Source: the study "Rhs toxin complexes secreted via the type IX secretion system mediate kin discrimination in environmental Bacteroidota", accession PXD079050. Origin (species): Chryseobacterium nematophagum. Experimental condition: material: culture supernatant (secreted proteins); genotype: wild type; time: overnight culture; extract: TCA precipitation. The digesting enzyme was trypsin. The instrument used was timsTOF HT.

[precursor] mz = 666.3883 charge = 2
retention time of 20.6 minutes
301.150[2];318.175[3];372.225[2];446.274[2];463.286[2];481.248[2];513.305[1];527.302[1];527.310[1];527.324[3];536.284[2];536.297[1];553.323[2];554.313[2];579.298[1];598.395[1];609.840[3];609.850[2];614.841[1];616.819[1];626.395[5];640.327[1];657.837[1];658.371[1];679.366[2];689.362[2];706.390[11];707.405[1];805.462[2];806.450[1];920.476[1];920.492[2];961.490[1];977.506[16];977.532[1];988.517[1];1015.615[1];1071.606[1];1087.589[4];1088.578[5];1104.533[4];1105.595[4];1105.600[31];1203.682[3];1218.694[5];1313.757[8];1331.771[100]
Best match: LIKGDVPYKGNK
Conf.: 0.99
Calculated monoisotopic mass: 1330.7609 Da
Cleavages seen: 9 of 11
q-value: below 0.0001
Protein match: T9SS C-terminal target domain-containing protein (D1632_11810, A0A3M7L6U2)
Protein positions: 679-690
Neutral mass: 1330.762 Da
Assignments: 301.150 -> y3-NH3 | 318.175 -> y3 | 446.274 -> y4 | 527.310 -> b10-H2O^2 | 527.324 -> b5 | 598.395 -> a6 | 609.850 -> y11^2 | 626.395 -> b6 | 689.362 -> y6-NH3 | 706.390 -> y6 | 805.462 -> y7 | 920.476 -> y8 | 977.506 -> y9 | 1071.606 -> b10 | 1087.589 -> y10-H2O | 1088.578 -> y10-NH3 | 1105.600 -> y10 | 1218.694 -> y11 | 1331.771 -> prec